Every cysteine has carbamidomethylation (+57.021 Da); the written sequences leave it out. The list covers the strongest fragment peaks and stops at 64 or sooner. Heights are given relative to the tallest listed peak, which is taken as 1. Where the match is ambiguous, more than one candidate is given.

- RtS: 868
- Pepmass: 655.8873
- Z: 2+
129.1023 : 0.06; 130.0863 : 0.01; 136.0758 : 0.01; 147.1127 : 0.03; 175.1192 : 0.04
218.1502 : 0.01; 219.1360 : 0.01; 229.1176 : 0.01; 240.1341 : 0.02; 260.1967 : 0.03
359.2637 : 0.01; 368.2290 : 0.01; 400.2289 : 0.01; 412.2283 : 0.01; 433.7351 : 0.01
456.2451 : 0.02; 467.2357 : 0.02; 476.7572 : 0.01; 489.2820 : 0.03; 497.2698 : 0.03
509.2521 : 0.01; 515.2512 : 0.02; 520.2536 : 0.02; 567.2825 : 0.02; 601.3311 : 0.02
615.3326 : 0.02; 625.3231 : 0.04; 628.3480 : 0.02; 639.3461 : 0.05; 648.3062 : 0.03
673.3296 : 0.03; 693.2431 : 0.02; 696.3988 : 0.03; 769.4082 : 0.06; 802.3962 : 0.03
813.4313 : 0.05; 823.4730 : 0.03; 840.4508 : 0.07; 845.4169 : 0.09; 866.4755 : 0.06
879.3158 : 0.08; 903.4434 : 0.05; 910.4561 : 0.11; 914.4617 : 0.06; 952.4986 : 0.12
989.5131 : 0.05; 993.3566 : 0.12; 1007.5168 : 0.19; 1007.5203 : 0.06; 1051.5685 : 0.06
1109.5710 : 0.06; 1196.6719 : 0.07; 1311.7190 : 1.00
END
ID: (pyro)-QKKEQVVEVLK
ID confidence: 0.90
Close rivals: none
Calculated monoisotopic mass: 1309.7606 Da; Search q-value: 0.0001; From protein: Uncharacterized protein (CHLRE_06g272850v5, A8HVP7); Stretches of unproven order: Q1-K2
Peak annotations:
  129.10 y1-H2O
  130.09 y1-NH3
  147.11 y1
  240.13 b2
  260.20 y2
  359.26 y3
  368.23 b3
  476.76 b8²⁺
  497.27 b4
  625.32 b5
  823.47 b7
  952.50 b8
  1051.57 b9

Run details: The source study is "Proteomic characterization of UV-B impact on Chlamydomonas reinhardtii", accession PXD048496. The sample was prepared from Chlamydomonas reinhardtii. Sample details: material: cells, membrane-enriched pellet; treatment: UV-B; time: 16 h; medium: High Salt Medium. Digestion enzyme: trypsin. The mass spectrometer used for acquisition was Q Exactive HF.